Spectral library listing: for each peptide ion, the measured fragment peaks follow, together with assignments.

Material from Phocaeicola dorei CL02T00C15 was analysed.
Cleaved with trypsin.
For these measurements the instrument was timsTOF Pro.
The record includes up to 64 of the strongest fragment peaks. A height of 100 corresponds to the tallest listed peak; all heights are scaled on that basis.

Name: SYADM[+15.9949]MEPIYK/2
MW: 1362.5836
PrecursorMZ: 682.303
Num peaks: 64
223.1077 28 a2
251.1038 25 b2
252.1021 21
260.1364 24
284.1173 17
290.1499 17
319.1748 23
322.1393 41 b3
350.1326 17 int(YAD)
378.1578 20
395.1052 16
423.2652 30 y3
427.2194 17
432.2289 22
443.2342 34
445.2061 32
463.7448 23
469.2405 18
477.2788 22
493.2347 17
505.2885 23
507.7325 21
513.2246 19 y8-NH3²⁺
520.3184 100 y4
521.7292 17 y8²⁺
538.2920 18
541.7880 29
553.2896 28
557.7480 17
558.2488 38
559.7900 18
562.3303 18
577.9816 19
588.2759 18
602.3187 18
605.3011 24
612.3088 23
620.3183 27
625.3054 29
630.3235 17
630.7838 26
641.3333 34
649.3663 17 y5
650.3547 41
651.3158 25
655.8134 32
656.3007 17
658.7794 17
661.3156 18
665.8481 17
668.3383 25
673.3194 20
673.8396 27
706.3754 25
739.3606 21
773.3489 17
778.3767 25
780.4051 20 y6
807.1118 19
927.4302 27 y7
928.4570 21
1042.4526 48 y8
1113.4768 22 y9
1114.4901 37
Assignment confidence: high, 85%
Alternatives: SYADMM[+15.9949]EPIYK (very low, 10%)